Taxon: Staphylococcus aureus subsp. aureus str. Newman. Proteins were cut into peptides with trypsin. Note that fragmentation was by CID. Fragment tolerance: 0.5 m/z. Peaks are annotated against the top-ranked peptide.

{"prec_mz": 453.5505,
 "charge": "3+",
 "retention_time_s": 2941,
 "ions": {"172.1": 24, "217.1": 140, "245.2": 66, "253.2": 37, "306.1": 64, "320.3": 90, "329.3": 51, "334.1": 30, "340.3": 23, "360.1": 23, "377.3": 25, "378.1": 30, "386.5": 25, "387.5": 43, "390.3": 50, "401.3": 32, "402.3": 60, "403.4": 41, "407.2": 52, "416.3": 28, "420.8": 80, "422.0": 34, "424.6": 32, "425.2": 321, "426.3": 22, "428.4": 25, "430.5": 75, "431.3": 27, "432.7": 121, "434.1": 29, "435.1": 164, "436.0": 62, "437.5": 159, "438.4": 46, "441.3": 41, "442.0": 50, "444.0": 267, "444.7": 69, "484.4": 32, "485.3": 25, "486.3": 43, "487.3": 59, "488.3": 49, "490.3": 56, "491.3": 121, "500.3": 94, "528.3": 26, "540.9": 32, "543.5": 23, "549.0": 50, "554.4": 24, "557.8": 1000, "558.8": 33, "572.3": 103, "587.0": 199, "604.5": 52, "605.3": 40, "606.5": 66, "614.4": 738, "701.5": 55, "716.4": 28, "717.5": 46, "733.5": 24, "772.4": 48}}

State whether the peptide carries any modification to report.
None.

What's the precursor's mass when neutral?
1357.630 Da, obtained as 3 × (m/z − 1.00728).

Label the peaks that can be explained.
390.3: y3
491.3: y4
604.5: y5
733.5: y6
500.3: y8++
557.8: y9++
614.4: y10++
245.2: b2
360.1: b3
435.1: b7++
217.1: a2

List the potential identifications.
- MLDEHEITSQR - high